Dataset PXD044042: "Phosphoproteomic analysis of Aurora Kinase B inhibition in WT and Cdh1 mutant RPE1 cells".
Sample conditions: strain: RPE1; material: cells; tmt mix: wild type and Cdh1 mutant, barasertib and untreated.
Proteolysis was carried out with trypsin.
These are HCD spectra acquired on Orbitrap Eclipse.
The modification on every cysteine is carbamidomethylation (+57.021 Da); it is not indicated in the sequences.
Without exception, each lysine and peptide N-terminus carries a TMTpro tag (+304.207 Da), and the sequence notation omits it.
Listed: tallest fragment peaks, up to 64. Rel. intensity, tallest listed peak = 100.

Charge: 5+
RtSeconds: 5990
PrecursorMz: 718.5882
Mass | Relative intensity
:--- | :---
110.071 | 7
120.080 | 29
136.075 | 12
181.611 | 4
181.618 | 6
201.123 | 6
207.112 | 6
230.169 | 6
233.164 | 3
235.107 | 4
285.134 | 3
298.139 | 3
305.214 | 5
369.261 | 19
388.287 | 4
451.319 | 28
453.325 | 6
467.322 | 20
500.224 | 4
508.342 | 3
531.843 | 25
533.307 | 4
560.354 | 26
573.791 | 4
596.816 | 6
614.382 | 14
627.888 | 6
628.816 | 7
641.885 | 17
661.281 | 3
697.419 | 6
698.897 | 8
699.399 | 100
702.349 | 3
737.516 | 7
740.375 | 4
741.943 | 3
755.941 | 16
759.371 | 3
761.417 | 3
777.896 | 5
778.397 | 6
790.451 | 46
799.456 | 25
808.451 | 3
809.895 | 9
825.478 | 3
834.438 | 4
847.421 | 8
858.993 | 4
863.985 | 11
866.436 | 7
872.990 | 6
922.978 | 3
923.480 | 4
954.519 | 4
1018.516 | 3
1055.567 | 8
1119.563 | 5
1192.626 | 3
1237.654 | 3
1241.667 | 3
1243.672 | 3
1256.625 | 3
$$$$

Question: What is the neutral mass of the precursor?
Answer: The value is 3587.905 Da, the product of (m/z − 1.00728) and 5.

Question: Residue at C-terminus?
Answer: Lysine, symbol K.

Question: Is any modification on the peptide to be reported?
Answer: Yes. Reportable: oxidation on M20.

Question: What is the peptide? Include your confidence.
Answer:
#1 KPVEGYDISFLITNFHTEQM[+15.9949]YK	99%

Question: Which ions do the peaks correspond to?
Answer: b7++ 699.399, b9-H2O++ 790.451, immonium F 120.080, y1 451.319, b5++ 560.354, b4++ 531.843, b9++ 799.456, b3++ 467.322, b1++ 369.261, b6++ 641.885, b8++ 755.941, y2 614.382, immonium Y 136.075, b10-H2O++ 863.985, y10++ 809.895, y6-CH4SO 1055.567, y11++ 866.436, b1 737.516, y7++ 628.816, immonium H 110.071, y3-CH4SO 697.419, b10++ 872.990, int IS 201.123, y10-CH4SO++ 13C 778.397, y7-CH4SO++ 596.816, int SF-CO 207.112, y10-CH4SO++ 777.896, cleaved tag 305.214, y6 1119.563, int SF 235.107, y5-CH4SO 954.519, y12++ 13C 923.480, int TNFH 500.224, y11-CH4SO++ 834.438, y5 1018.516, int FH 285.134, y4-CH4SO 825.478, int PVEGYD 661.281, y3 761.417, y12++ 922.978, y7-CH4SO 1192.626, y9++ 759.371, y8++ 702.349, y7 1256.625

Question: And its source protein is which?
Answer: Actin-related protein 2/3 complex subunit 4 (ARPC4, P59998), residues 107 to 128.

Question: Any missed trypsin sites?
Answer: No missed cleavages.

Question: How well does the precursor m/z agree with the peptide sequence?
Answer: The error is -3.1 ppm relative to the theoretical m/z of 718.5904.

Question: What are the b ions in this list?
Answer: b1, b3, b4, b5, b6, b7, b8, b9 and b10.